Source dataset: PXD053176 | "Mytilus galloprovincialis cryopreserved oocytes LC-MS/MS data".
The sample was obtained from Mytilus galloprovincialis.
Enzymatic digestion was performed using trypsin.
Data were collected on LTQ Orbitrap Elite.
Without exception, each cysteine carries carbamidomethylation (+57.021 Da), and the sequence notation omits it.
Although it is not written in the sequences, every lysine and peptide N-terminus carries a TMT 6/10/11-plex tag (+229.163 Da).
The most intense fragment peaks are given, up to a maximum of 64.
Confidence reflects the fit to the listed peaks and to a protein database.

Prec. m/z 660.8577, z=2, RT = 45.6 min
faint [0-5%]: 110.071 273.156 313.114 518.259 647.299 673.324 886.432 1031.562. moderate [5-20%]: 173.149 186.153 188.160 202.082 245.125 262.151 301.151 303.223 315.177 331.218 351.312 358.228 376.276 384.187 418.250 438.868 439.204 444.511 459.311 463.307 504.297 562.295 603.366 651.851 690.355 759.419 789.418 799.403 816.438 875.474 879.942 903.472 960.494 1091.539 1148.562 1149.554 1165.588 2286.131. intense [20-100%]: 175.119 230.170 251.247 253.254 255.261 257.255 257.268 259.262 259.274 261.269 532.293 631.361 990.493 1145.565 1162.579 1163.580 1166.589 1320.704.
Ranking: {"TSNVQGSGVSR": "99%"}
Precursor error: +0.9 ppm
Matched intensity: 31%
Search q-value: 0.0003
Protein: V-type H+-transporting ATPase S1 subunit (MGAL_10B088486, A0A8B6CFM7)
Location: 101-111
Neutral mass: 1319.701 Da
Order not shown by the fragments: none
Ion assignments:
- y1, 175.119
- internal GSG, 202.082
- cleaved tag, 230.170
- y2-NH3, 245.125
- y2, 262.151
- internal SNV, 301.151
- a1, 303.223
- b1, 331.218
- b2, 418.250
- a3, 504.297
- b3, 532.293
- y6, 562.295
- a4, 603.366
- b4, 631.361
- p-H2O^2, 651.851
- y7-NH3, 673.324
- y7, 690.355
- b5, 759.419
- y8, 789.418
- b6, 816.438
- a7, 875.474
- b7, 903.472
- b8, 960.494
- y10, 990.493
- p, 1320.704